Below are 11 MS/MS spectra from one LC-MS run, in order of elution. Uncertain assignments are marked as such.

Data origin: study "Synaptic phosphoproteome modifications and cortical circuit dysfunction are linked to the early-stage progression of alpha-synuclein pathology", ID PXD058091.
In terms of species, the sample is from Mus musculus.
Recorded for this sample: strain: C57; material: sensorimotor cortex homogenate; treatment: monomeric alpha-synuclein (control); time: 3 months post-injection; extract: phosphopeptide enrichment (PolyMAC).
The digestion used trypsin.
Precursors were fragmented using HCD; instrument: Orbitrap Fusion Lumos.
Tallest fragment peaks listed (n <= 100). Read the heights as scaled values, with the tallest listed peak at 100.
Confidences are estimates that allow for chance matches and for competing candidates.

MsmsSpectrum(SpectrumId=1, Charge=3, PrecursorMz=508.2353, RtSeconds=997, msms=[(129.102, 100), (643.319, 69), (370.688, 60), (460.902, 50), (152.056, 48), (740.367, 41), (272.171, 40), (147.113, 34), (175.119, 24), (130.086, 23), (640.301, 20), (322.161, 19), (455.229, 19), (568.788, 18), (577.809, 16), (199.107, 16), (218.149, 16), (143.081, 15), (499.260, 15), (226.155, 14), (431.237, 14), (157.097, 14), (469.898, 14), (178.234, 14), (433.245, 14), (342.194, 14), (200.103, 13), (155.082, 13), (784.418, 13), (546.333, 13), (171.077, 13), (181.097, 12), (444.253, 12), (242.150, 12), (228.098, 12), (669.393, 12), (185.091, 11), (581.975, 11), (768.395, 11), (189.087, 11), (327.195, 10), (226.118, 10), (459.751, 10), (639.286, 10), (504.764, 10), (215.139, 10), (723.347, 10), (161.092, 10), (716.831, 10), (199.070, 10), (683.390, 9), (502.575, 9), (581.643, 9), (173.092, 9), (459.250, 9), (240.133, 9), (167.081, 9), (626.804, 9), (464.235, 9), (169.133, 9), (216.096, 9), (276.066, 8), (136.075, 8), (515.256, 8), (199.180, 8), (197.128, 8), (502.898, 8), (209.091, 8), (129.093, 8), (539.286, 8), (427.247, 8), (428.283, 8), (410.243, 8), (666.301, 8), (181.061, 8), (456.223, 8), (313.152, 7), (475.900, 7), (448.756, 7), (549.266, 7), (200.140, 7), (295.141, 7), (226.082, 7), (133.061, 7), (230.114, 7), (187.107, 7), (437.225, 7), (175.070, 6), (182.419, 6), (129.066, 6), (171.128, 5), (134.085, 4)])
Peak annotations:
* 147.113 = y1 +K
* 218.149 = y2 +A
* 433.245 = y4 +SQ
* 546.333 = y5 +L
* 683.390 = y6 +H
* 342.194 = y6²⁺
* 448.756 = y8²⁺ +NV
* 129.102 = y1-H2O
* 130.086 = y1-NH3
* 200.140 = y2-H2O
* 504.764 = y9-NH3²⁺
* 568.788 = y10-NH3²⁺
* 171.077 = b2-H3PO4
Best match: TS(+79.97)TQENVHLSQAK
Match confidence: 0.40
Competing matches: T(+79.97)STQENVHLSQAK (0.25); TST(+79.97)QENVHLSQAK (0.25)
Same sequence; the site is what is uncertain.
Species: Mus musculus

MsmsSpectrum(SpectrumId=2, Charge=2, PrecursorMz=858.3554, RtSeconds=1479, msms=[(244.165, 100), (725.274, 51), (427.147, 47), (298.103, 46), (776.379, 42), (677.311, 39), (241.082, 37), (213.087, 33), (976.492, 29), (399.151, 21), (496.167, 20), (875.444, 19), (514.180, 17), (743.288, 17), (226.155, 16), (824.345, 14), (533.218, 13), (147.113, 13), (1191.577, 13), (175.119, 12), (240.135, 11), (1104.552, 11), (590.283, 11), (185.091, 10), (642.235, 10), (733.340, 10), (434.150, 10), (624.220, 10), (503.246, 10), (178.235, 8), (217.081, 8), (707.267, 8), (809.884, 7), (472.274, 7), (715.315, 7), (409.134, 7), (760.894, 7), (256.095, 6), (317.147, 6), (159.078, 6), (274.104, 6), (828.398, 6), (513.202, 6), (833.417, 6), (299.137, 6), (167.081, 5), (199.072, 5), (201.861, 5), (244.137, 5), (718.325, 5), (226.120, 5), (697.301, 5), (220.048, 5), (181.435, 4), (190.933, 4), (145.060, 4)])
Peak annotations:
* 147.113 = y1 +K
* 244.165 = y2 +P
* 503.246 = y5 +GSD
* 590.283 = y6 +S
* 677.311 = y7 +S
* 776.379 = y8 +V
* 875.444 = y9 +V
* 976.492 = y10 +T
* 1104.552 = y11 +Q
* 1191.577 = y12 +S
* 226.155 = y2-H2O
* 241.082 = b2-H3PO4
* 298.103 = b3-H3PO4
* 427.147 = b4-H3PO4
* 514.180 = b5-H3PO4
* 642.235 = b6-H3PO4
* 743.288 = b7-H3PO4
* 145.060 = int(SG)
* 185.091 = int(DP-CO)
* 199.072 = int(ES-H2O)
* 213.087 = int(DP)
* 217.081 = int(ES)
* 256.095 = int(GES-H2O)
* 274.104 = int(GES)
* 299.137 = int(SQT-H2O)
* 317.147 = int(SQT)
Best match: (+42.01)-S(+79.97)EGESQTVVSSGSDPK
Match confidence: 0.99
Competing matches: none in contention
Monoisotopic mass: 1714.6935 Da
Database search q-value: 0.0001
Species: Mus musculus

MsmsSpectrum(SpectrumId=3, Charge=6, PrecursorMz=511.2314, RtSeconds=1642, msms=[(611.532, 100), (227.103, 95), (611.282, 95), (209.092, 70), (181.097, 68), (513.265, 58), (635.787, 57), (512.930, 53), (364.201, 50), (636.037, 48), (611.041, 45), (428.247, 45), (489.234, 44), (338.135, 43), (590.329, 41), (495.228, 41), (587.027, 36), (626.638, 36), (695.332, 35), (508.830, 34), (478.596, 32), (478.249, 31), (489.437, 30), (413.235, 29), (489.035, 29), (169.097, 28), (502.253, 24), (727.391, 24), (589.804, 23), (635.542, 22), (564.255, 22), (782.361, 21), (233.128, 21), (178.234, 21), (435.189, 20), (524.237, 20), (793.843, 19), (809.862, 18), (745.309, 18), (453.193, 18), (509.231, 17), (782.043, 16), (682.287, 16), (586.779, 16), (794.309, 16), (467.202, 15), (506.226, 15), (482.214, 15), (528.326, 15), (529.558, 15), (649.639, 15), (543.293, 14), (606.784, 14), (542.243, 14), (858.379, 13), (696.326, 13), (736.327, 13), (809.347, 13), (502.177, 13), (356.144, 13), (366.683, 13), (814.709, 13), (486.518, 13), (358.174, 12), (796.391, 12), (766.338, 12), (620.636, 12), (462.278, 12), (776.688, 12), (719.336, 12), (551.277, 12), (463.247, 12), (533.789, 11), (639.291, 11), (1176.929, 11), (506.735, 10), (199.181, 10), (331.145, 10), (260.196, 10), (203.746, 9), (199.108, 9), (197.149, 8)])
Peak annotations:
* 260.196 = y2 +IK
* 590.329 = y5 +GC(+57.02)I
* 727.391 = y6 +H
* 364.201 = y6²⁺
* 428.247 = y7²⁺ +K
* 589.804 = y10²⁺ +HAD
* 512.930 = y13³⁺ +SRD
* 551.277 = y14³⁺ +D
* 626.638 = y16³⁺ +PE
* 814.709 = y20³⁺
* 227.103 = b2 +EP
* 356.144 = b3 +E
* 453.193 = b4 +P
* 524.237 = b5 +A
* 209.092 = b2-H2O
* 338.135 = b3-H2O
* 435.189 = b4-H2O
* 506.226 = b5-H2O
* 199.108 = a2
* 766.338 = parent⁴⁺
* 331.145 = int(GC(+57.02)I)
* 358.174 = int(PPY)
* 513.265 = y13³⁺ iso1
Best match: EPEPAPPYHS(+79.97)PEDSRDHADKHGC(+57.02)IIK
Match confidence: 0.80
Competing matches: EPEPAPPYHSPEDS(+79.97)RDHADKHGC(+57.02)IIK (0.15)
Same sequence; the site is what is uncertain.
Species: Mus musculus

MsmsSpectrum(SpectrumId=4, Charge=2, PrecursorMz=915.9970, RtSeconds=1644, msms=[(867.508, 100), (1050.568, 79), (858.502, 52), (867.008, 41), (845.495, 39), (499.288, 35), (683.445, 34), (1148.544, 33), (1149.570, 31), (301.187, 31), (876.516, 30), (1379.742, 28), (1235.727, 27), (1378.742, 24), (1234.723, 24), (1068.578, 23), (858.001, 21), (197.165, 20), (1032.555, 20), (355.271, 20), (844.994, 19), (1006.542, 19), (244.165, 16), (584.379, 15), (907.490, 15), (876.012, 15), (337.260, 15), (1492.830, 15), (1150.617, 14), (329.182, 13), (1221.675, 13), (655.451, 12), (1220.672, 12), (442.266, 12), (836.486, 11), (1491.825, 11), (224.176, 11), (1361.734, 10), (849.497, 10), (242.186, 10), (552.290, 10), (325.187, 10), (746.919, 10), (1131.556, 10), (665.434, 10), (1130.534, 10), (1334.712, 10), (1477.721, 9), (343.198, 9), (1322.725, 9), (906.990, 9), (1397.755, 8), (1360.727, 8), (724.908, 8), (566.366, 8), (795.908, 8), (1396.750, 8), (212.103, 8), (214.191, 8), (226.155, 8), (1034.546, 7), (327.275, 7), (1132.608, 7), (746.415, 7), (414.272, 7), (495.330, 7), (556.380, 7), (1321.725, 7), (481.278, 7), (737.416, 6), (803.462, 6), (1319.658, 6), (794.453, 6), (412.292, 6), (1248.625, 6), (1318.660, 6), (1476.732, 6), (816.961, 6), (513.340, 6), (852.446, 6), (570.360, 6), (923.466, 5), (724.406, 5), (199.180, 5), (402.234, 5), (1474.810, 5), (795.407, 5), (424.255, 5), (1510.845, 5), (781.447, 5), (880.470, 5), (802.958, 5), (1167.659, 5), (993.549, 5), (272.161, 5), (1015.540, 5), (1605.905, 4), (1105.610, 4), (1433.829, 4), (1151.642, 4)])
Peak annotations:
* 244.165 = y2 +PK
* 301.187 = y3 +G
* 402.234 = y4 +T
* 499.288 = y5 +P
* 1148.544 = y10
* 1318.660 = y12 +AV
* 1476.732 = y14 +GT
* 795.407 = y15²⁺ +I
* 242.186 = b2 +KL
* 355.271 = b3 +I
* 412.292 = b4 +G
* 513.340 = b5 +T
* 584.379 = b6 +A
* 683.445 = b7 +V
* 226.155 = y2-H2O
* 481.278 = y5-H2O
* 1050.568 = y10-H3PO4
* 1130.534 = y10-H2O
* 1220.672 = y12-H3PO4
* 1321.725 = y13-H3PO4
* 1378.742 = y14-H3PO4
* 1491.825 = y15-H3PO4
* 746.415 = y15-H3PO4²⁺
* 802.958 = y16-H3PO4²⁺
* 224.176 = b2-H2O
* 337.260 = b3-H2O
* 495.330 = b5-H2O
* 566.366 = b6-H2O
* 665.434 = b7-H2O
* 1234.723 = b12-H3PO4
* 214.191 = a2
* 327.275 = a3
* 556.380 = a6
* 655.451 = a7
* 867.008 = parent-H3PO4²⁺
* 906.990 = parent-H2O²⁺
* 907.490 = parent-NH3²⁺
* 272.161 = int(IGT)
* 325.187 = int(VPQ)
* 329.182 = int(GTAV)
* 343.198 = int(IGTA)
* 746.919 = y15-H3PO4²⁺ iso1
* 795.908 = y15²⁺ iso1
* 803.462 = y16-H3PO4²⁺ iso1
* 1221.675 = y12-H3PO4 iso1
* 1235.727 = b12-H3PO4 iso1
* 1319.658 = y12 iso1
* 1322.725 = y13-H3PO4 iso1
* 1379.742 = y14-H3PO4 iso1
* 1492.830 = y15-H3PO4 iso1
Best match: KLIGTAVPQRTS(+79.97)PTGPK
Match confidence: 0.90
Competing matches: KLIGTAVPQRT(+79.97)SPTGPK (0.05)
Same sequence; the site is what is uncertain.
Monoisotopic mass: 1829.9764 Da
Species: Mus musculus

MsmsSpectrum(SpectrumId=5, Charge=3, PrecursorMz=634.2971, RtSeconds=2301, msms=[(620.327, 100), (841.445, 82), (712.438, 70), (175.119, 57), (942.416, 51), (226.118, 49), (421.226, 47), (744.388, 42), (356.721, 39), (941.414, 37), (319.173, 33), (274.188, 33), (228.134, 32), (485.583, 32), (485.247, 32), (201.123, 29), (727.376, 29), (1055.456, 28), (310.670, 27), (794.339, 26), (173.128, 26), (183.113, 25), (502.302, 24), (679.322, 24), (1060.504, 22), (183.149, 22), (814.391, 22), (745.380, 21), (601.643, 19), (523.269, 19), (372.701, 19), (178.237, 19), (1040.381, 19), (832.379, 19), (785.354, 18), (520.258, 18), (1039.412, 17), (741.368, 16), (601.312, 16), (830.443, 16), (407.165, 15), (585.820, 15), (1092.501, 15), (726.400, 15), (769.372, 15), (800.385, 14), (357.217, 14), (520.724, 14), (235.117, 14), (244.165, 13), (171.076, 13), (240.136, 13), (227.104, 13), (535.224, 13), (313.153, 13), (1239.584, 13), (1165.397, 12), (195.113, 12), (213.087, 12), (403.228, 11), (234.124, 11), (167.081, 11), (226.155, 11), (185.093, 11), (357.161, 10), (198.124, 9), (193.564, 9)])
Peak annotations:
* 175.119 = y1 +R
* 523.269 = y4 +PHN
* 620.327 = y5 +P
* 310.670 = y5²⁺
* 785.354 = y14²⁺
* 201.123 = b2 +LS
* 1239.584 = y11-H2O
* 183.113 = b2-H2O
* 173.128 = a2
* 601.643 = parent-H3PO4³⁺
* 313.153 = int(PQS)
* 357.161 = int(MPQ)
Best match: LSMPQSAAVNTT(+79.97)PPHNR
Match confidence: 0.45
Competing matches: LSMPQSAAVNT(+79.97)TPPHNR (0.25); LSMPQS(+79.97)AAVNTTPPHNR (0.15); LS(+79.97)MPQSAAVNTTPPHNR (0.05)
Same sequence; the site is what is uncertain.
Species: Mus musculus

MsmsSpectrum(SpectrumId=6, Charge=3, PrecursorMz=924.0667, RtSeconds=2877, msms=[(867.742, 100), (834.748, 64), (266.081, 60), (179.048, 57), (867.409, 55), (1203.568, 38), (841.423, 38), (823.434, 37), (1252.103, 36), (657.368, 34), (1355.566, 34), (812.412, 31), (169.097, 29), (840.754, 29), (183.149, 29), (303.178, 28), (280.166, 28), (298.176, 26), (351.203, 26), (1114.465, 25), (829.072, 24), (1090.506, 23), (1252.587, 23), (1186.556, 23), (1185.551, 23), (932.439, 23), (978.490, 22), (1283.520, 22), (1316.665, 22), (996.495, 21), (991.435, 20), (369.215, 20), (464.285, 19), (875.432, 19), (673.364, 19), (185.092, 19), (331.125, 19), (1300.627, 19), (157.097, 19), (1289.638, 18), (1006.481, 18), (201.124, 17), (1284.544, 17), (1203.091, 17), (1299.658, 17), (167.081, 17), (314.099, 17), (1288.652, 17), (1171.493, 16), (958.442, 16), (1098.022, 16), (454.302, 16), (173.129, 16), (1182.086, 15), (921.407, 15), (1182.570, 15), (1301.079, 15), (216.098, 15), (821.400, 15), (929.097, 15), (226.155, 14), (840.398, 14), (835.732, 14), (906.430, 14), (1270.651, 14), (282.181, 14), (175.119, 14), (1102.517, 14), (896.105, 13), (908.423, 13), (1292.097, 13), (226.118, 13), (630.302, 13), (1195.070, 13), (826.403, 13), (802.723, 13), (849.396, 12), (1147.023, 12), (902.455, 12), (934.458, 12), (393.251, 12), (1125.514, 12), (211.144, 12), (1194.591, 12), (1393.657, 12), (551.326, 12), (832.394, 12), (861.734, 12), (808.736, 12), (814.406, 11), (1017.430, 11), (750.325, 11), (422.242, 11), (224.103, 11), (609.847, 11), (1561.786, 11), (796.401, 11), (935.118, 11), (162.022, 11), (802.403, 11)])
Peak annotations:
* 175.119 = y1 +R
* 169.097 = b2 +AP
* 282.181 = b3 +I
* 369.215 = b4 +S
* 812.412 = b8
* 996.495 = b10 +PS
* 1301.079 = y24-H3PO4²⁺
* 351.203 = b4-H2O
* 464.285 = b5-H2O
* 978.490 = b10-H2O
Best match: APISLSQDPSPPLNGS(+79.97)TTS(+79.97)C(+57.02)GPDRR
Match confidence: 0.10
Competing matches: APISLSQDPS(+79.97)PPLNGS(+79.97)TTSC(+57.02)GPDRR (0.10); APISLSQDPSPPLNGST(+79.97)TS(+79.97)C(+57.02)GPDRR (0.10); APISLSQDPS(+79.97)PPLNGSTTS(+79.97)C(+57.02)GPDRR (0.10)
Same sequence; the site is what is uncertain.

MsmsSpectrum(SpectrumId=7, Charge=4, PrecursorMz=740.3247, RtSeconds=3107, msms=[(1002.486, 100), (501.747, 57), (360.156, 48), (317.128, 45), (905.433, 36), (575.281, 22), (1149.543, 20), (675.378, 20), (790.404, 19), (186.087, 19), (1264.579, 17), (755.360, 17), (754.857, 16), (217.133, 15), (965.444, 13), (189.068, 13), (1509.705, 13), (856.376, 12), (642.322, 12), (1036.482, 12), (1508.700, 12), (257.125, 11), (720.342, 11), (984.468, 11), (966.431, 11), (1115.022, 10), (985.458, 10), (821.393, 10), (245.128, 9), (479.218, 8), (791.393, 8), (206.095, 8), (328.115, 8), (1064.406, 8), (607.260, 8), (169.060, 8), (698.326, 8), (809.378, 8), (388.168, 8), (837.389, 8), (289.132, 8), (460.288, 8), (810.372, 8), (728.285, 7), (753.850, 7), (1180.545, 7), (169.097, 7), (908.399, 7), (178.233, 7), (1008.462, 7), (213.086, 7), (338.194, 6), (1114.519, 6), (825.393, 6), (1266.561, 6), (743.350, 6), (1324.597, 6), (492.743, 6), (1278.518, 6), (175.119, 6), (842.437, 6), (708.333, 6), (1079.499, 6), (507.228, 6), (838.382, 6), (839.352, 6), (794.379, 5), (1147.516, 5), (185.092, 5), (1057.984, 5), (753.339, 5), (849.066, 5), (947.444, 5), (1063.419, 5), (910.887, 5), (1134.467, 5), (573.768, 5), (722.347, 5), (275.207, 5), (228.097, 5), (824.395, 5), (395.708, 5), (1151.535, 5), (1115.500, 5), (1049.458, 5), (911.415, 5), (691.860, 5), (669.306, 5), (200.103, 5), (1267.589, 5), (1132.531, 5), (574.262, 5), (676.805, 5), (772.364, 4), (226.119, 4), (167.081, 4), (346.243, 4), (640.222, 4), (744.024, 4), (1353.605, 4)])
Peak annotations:
* 275.207 = y2 +KK
* 346.243 = y3 +A
* 460.288 = y4 +N
* 675.378 = y6 +SQ
* 338.194 = y6²⁺
* 790.404 = y7 +D
* 395.708 = y7²⁺
* 905.433 = y8 +D
* 1002.486 = y9 +P
* 501.747 = y9²⁺
* 1149.543 = y10 +F
* 575.281 = y10²⁺
* 1264.579 = y11 +D
* 1508.700 = y13 +PF
* 754.857 = y13²⁺
* 189.068 = b2 +MG
* 317.128 = b3 +Q
* 388.168 = b4 +A
* 984.468 = y9-H2O
* 985.458 = y9-NH3
* 492.743 = y9-H2O²⁺
* 1132.531 = y10-NH3
* 810.372 = y14-NH3²⁺
* 1057.984 = y19-H3PO4²⁺
* 1114.519 = y20-H3PO4²⁺
* 676.805 = b14-H3PO4²⁺
* 856.376 = b17-H3PO4²⁺
* 289.132 = a3
* 185.092 = int(PD-CO)
* 186.087 = int(GQ)
* 200.103 = int(QA)
* 213.086 = int(PD)
* 217.133 = int(PF-CO)
* 226.119 = int(QP)
* 245.128 = int(PF)
* 257.125 = int(GQA)
* 328.115 = int(PDD)
* 360.156 = int(PFD)
* 755.360 = y13²⁺ iso1
* 1115.022 = y20-H3PO4²⁺ iso1
* 1509.705 = y13 iso1
Best match: MGQAGSTIS(+79.97)NSHAQPFDFPDDSQNAKK
Match confidence: 0.55
Competing matches: MGQAGSTISNS(+79.97)HAQPFDFPDDSQNAKK (0.35)
Same sequence; the site is what is uncertain.
Species: Mus musculus

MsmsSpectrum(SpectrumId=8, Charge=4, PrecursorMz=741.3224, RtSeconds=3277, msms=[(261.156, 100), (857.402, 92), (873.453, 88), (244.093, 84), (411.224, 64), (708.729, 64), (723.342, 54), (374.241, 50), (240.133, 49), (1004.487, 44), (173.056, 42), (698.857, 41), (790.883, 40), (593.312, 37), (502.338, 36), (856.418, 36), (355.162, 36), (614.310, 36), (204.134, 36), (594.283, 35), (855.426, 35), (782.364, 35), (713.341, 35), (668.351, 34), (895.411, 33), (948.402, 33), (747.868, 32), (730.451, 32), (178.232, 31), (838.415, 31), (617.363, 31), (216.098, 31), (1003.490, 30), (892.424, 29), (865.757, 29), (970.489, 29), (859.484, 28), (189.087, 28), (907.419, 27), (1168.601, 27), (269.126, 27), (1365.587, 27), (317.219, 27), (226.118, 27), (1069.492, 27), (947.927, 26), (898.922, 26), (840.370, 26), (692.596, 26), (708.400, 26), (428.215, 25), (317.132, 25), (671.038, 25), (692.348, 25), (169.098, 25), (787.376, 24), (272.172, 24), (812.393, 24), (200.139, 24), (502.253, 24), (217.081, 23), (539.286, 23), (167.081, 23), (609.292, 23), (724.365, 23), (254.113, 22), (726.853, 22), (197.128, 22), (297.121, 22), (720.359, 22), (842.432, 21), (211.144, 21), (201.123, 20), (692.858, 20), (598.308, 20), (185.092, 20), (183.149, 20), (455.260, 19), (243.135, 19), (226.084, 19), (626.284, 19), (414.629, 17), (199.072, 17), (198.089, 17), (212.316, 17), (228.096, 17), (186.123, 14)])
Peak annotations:
* 204.134 = y2 +GK
* 261.156 = y3 +G
* 374.241 = y4 +I
* 502.338 = y5 +K
* 617.363 = y6 +D
* 730.451 = y7 +L
* 859.484 = y8 +E
* 173.056 = b2 +GD
* 244.093 = b3 +A
* 857.402 = b9
* 970.489 = b10 +L
* 186.123 = y2-H2O
* 593.312 = y11-H3PO4²⁺
* 698.857 = y13-H3PO4²⁺
* 782.364 = y14-H3PO4²⁺
* 226.084 = b3-H2O
* 297.121 = b4-H2O
* 840.370 = b9-NH3
* 216.098 = a3
Best match: GDAAGDKLELSEDS(+79.97)PNS(+79.97)EQELDKIGGK
Match confidence: 0.95
Competing matches: GDAAGDKLELS(+79.97)EDSPNS(+79.97)EQELDKIGGK (0.05)
Same sequence; the site is what is uncertain.
Monoisotopic mass: 2961.2530 Da

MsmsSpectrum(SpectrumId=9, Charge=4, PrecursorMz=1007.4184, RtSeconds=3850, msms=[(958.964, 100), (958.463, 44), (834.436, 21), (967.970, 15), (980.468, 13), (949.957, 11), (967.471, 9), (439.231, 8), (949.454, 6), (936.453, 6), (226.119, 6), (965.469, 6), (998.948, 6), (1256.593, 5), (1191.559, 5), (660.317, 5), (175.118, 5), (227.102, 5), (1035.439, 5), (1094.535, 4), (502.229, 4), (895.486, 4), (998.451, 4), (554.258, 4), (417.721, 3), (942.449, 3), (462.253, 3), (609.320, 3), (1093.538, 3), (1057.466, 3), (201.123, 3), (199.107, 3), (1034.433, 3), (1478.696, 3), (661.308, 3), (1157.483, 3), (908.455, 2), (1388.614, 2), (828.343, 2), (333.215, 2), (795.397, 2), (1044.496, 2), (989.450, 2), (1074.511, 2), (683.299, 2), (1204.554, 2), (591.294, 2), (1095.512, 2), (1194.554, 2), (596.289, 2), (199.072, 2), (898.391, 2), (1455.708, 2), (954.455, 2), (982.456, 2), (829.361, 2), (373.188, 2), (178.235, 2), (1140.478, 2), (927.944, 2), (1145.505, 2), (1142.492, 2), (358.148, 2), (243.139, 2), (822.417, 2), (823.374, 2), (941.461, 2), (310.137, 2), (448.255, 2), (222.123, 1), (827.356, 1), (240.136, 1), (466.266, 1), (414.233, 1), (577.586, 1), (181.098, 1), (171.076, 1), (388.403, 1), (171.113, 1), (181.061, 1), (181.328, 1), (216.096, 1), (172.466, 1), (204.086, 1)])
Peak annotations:
* 333.215 = y3 +SVK
* 462.253 = y4 +E
* 609.320 = y5 +F
* 834.436 = y7 +PQ
* 417.721 = y7²⁺
* 965.469 = y8 +M
* 1094.535 = y9 +E
* 1191.559 = y10 +P
* 596.289 = y10²⁺
* 414.233 = b4
* 942.449 = b9
* 1057.466 = b10 +D
* 1140.478 = b21²⁺
* 199.107 = b4-NH3²⁺
* 795.397 = b8-H2O
* 201.123 = a2
Best match: DLKGPSSQEDESGGLEDS(+79.97)PDRGAC(+57.02)ST(+79.97)PEMPQFESVK
Match confidence: 0.30
Competing matches: DLKGPSSQEDESGGLEDS(+79.97)PDRGAC(+57.02)S(+79.97)TPEMPQFESVK (0.15); DLKGPSSQEDES(+79.97)GGLEDSPDRGAC(+57.02)ST(+79.97)PEMPQFESVK (0.15); DLKGPSSQEDES(+79.97)GGLEDS(+79.97)PDRGAC(+57.02)STPEMPQFESVK (0.10)
Same sequence; the site is what is uncertain.

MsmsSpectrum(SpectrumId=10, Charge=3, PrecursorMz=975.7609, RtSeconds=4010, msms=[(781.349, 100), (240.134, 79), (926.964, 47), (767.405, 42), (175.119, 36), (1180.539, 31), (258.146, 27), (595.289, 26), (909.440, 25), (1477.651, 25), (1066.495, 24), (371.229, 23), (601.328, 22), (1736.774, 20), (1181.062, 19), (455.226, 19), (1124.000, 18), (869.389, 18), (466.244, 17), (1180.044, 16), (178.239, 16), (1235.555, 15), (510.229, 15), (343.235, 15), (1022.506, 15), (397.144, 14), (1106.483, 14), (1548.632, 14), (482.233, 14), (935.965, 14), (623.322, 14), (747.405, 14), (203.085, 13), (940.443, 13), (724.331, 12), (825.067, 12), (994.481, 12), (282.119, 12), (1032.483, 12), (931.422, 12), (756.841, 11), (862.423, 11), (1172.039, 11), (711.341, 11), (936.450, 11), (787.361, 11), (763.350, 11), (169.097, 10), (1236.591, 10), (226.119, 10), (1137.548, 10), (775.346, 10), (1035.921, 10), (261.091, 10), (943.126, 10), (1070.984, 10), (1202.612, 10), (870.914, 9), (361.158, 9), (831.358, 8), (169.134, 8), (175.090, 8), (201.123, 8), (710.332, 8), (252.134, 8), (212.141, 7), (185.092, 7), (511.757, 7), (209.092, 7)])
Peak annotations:
* 175.119 = y1 +R
* 466.244 = y4 +GSF
* 595.289 = y5 +E
* 724.331 = y6 +E
* 781.349 = y7 +G
* 909.440 = y8 +K
* 455.226 = y8²⁺
* 1022.506 = y9 +L
* 511.757 = y9²⁺
* 1137.548 = y10 +D
* 258.146 = b3 +GSI
* 371.229 = b4 +I
* 710.332 = b14²⁺
* 763.350 = y7-H2O
* 1235.555 = y11-NH3
* 240.134 = b3-H2O
* 343.235 = a4
Best match: GSIILDS(+79.97)GHLSTASSS(+79.97)DDLKGEEGSFR
Match confidence: 0.10
Competing matches: GSIILDS(+79.97)GHLSTASS(+79.97)SDDLKGEEGSFR (0.10); GSIILDSGHLS(+79.97)TASSS(+79.97)DDLKGEEGSFR (0.10); GSIILDSGHLSTAS(+79.97)S(+79.97)SDDLKGEEGSFR (0.10)
Same sequence; the site is what is uncertain.

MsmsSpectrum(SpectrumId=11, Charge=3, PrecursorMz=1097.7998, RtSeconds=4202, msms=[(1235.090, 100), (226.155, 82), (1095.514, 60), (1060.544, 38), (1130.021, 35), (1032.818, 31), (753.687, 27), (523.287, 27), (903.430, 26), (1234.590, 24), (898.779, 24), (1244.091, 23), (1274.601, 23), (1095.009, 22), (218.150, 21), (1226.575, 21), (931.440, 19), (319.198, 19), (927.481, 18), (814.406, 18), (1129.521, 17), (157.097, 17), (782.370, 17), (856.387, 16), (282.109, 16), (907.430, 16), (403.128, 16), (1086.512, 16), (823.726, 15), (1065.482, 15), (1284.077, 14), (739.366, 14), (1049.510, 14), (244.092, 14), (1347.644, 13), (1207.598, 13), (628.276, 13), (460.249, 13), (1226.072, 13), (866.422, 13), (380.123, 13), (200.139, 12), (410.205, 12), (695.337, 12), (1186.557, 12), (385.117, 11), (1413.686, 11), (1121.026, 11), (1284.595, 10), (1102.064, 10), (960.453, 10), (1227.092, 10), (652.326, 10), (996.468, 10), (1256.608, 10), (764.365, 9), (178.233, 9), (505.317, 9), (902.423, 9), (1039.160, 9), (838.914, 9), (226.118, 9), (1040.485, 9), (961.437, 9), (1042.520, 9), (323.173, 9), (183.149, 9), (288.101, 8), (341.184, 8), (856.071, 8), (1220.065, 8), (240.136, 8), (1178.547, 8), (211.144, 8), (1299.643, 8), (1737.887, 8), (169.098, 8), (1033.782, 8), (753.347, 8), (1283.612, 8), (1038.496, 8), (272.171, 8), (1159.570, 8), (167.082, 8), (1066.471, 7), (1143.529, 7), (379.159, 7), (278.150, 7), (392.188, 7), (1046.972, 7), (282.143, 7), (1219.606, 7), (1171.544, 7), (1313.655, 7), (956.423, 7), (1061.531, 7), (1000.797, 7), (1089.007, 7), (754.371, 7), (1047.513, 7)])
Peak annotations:
* 218.150 = y2 +AK
* 319.198 = y3 +T
* 523.287 = y5 +GF
* 652.326 = y6 +E
* 739.366 = y7 +S
* 902.423 = y8 +Y
* 1274.601 = y11 +PFQ
* 960.453 = y17²⁺
* 1095.009 = y20²⁺ +PTA
* 1347.644 = y24²⁺
* 200.139 = y2-H2O
* 1256.608 = y11-H2O
* 1086.512 = y20-NH3²⁺
* 1129.521 = y21-H3PO4²⁺
* 1234.590 = y23-H3PO4²⁺
* 288.101 = b3-H3PO4
* 403.128 = b4-H3PO4
* 628.276 = b6-H3PO4
* 1130.021 = y21-H3PO4²⁺ iso1
Best match: S(+79.97)MSDPKPLS(+79.97)PTADESSRAPFQYSEGFTAK
Match confidence: 0.65
Competing matches: SMS(+79.97)DPKPLS(+79.97)PTADESSRAPFQYSEGFTAK (0.25)
Same sequence; the site is what is uncertain.
Species: Mus musculus